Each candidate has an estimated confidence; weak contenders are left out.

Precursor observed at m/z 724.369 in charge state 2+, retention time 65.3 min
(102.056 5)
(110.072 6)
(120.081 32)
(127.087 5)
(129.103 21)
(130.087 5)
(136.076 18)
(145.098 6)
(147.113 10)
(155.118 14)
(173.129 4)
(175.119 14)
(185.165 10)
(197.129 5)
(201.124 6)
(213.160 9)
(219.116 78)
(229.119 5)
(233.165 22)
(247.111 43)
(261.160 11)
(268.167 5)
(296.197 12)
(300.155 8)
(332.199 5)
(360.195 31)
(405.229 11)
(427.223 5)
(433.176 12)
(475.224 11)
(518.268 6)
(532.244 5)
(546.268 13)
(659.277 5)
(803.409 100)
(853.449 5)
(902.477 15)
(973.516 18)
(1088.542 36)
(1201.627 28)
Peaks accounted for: 175.119: y1 | 185.165: internal VI-CO | 197.129: internal VP | 201.124: internal ID-CO | 213.160: internal VI | 219.116: a2 | 229.119: internal ID | 247.111: b2 | 268.167: internal AVP | 296.197: b3-CH4SO | 300.155: internal IDA | 332.199: a3 | 360.195: b3 | 405.229: y3 | 433.176: internal SVDM | 475.224: b4 | 803.409: y7 | 902.477: y8 | 973.516: y9 | 1088.542: y10 | 1201.627: y11
Top hit: M(+15.99)VIDAVPSVDMVR - firm, 99%
Modifications: oxidation on M1
Matched intensity: 70%
Protein: glutamate-1-semialdehyde 2,1-aminomutase (GSA, D7G5Q0)
Protein positions: 157-169
Order not fixed by the main ion series: M1-V2, P7-D10, M11-V12

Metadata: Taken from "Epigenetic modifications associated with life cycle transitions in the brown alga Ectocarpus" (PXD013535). The sample was sourced from Ectocarpus siliculosus. Sample conditions: strain: Ec32; material: histones from isolated nuclei; extract: acid-extracted histones, SDS-PAGE gel band, protease digest. Digestion was done with trypsin. Recorded with HCD fragmentation (instrument: Q Exactive HF-X).